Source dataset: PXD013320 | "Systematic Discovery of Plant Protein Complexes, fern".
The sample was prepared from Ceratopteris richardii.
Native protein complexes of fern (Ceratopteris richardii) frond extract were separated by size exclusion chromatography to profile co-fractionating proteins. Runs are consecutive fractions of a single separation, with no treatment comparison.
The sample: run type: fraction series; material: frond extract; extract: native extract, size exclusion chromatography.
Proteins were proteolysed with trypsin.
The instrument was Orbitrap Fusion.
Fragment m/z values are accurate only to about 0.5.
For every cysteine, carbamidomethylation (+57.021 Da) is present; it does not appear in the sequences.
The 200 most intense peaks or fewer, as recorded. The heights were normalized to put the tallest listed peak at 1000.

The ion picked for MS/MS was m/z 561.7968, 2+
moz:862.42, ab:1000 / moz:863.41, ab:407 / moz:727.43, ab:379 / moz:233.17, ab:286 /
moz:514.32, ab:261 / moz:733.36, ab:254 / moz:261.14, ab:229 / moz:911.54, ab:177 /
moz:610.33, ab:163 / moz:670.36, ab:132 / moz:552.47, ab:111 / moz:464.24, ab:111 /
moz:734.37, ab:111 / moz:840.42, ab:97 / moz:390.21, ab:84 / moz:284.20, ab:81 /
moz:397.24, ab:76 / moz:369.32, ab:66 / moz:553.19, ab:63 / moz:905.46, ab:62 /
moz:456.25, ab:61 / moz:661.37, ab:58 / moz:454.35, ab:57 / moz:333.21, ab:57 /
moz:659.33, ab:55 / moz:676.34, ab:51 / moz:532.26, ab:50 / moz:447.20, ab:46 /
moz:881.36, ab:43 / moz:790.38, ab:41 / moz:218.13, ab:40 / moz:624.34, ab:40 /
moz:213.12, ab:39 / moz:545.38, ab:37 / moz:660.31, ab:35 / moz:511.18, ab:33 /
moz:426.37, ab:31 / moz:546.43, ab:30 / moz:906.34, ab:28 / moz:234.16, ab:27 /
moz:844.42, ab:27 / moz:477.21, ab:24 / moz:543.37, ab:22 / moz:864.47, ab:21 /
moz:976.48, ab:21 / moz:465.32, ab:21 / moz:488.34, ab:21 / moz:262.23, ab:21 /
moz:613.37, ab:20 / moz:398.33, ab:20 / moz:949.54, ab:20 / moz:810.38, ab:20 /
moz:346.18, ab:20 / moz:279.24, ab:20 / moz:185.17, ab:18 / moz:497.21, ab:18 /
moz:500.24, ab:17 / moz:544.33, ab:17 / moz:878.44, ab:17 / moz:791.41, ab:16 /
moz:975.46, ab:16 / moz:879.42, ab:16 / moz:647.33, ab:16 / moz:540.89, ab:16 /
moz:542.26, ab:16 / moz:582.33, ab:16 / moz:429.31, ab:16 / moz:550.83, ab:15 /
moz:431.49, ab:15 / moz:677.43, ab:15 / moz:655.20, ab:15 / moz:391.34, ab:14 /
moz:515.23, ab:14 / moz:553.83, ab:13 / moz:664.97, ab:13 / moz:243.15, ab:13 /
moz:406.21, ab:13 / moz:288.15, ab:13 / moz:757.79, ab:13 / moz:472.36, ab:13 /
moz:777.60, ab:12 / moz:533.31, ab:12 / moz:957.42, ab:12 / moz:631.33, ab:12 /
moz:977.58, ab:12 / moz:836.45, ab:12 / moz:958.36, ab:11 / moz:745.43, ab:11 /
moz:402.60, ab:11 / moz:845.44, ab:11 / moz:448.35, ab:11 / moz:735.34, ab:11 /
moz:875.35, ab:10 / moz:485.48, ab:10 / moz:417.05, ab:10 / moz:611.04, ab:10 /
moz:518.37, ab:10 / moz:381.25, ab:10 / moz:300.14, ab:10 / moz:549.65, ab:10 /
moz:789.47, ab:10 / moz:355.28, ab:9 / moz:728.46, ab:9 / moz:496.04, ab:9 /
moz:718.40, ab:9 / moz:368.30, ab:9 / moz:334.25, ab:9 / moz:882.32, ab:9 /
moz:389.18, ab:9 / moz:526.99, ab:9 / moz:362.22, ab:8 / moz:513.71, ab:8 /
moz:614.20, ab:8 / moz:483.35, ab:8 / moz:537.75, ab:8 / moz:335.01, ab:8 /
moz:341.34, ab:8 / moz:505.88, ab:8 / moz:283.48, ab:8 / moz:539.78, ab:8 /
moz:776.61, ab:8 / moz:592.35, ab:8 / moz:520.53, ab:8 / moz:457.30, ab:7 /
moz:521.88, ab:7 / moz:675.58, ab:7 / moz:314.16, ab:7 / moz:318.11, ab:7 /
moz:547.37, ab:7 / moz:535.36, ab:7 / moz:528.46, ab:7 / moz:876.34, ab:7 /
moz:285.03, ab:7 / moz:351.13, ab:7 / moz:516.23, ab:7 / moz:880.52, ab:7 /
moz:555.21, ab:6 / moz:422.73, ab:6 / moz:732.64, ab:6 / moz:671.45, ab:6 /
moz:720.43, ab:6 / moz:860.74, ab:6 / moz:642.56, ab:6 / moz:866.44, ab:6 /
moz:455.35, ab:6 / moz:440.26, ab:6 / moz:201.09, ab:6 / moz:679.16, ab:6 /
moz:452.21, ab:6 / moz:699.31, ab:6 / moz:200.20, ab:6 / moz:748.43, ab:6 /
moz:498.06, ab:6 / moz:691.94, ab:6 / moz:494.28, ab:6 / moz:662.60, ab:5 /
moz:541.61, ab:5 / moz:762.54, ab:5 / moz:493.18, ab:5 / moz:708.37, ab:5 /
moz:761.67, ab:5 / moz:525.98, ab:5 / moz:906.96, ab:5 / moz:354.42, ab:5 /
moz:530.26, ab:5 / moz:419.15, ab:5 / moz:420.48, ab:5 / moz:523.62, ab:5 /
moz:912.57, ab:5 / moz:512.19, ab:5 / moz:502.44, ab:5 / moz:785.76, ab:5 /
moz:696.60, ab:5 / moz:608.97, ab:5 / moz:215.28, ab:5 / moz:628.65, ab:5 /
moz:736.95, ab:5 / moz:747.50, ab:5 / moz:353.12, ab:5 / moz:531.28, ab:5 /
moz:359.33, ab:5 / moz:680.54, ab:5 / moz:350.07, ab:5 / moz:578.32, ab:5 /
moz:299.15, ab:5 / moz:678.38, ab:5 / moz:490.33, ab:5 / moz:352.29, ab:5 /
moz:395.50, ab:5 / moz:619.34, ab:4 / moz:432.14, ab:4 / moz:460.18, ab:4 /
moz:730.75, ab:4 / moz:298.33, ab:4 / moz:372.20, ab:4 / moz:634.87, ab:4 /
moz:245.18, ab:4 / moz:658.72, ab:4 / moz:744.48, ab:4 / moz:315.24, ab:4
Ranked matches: {"FIEGLVMDAK": "99%"}
Chemical formula: C51H83N11O15S; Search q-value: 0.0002; Residues whose order the peaks leave open: L5-V6
Annotation: 218.13 y(2) | 233.17 a(2) | 261.14 b(2) | 333.21 y(3) | 390.21 b(3) | 391.34 b(3) M+1 | 464.24 y(4) | 465.32 y(4) M+1 | 488.34 y(9)++ | 532.26 a(5) | 676.34 y(6) | 677.43 y(6) M+1 | 733.36 y(7) | 734.37 y(7) M+1 | 790.38 b(7) | 791.41 b(7) M+1 | 844.42 y(8)-H2O | 845.44 y(8)-H2O M+1 | 862.42 y(8) | 863.41 y(8) M+1 | 905.46 b(8) | 906.34 b(8) M+1 | 976.48 b(9) | 977.58 b(9) M+1